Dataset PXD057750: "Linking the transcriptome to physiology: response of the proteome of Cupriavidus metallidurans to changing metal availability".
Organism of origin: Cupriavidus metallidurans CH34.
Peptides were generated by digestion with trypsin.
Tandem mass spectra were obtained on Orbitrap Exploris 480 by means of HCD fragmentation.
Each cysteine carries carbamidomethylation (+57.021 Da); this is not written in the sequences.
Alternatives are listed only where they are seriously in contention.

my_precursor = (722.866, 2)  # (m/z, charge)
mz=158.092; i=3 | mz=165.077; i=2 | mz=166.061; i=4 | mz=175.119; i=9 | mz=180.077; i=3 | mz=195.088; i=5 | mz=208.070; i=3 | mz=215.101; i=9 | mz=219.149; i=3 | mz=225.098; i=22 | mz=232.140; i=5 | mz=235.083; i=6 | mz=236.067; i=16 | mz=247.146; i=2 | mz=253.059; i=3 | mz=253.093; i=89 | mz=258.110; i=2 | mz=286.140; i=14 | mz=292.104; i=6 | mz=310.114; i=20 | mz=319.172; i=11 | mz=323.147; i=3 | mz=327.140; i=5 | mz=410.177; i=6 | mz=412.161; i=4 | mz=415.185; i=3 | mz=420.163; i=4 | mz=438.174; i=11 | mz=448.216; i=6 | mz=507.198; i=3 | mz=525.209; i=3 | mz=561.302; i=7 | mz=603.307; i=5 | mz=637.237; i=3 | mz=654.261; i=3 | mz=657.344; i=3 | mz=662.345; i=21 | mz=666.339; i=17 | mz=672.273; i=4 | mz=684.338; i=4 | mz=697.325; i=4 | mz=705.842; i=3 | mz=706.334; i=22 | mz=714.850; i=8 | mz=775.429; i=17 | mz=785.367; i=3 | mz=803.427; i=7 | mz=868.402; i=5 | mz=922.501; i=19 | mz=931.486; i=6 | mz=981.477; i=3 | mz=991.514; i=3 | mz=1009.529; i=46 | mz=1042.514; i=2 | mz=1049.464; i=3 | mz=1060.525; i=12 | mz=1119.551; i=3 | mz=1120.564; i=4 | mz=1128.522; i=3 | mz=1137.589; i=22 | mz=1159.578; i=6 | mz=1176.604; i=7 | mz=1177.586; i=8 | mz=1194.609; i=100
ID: VDAVEQSIEIEGR (highly likely)
Molecular formula: C60H101N17O24 | Calculated monoisotopic mass: 1443.7205 Da | Explained intensity: 12% | Precursor neutral mass: 1443.717 Da | Residues the ladder does not order: V1-D2, S7-I8, E9-E11
Matched peaks: 158.092 [y1-17], 175.119 [y1], 215.101 [b2], 232.140 [y2], 286.140 [b3], 603.307 [y5], 803.427 [y7], 931.486 [y8], 1042.514 [y9-18], 1060.525 [y9], 1159.578 [y10]
Likely also present: DHGQSFLTLESGR [z=2] - 253.093 [b2], 310.114 [b3], 319.172 [y3], 438.174 [b4], 448.216 [y4], 561.302 [y5], 662.345 [y6], 672.273 [b6], 775.429 [y7], 922.501 [y8], 1009.529 [y9], 1137.589 [y10], 1194.609 [y11]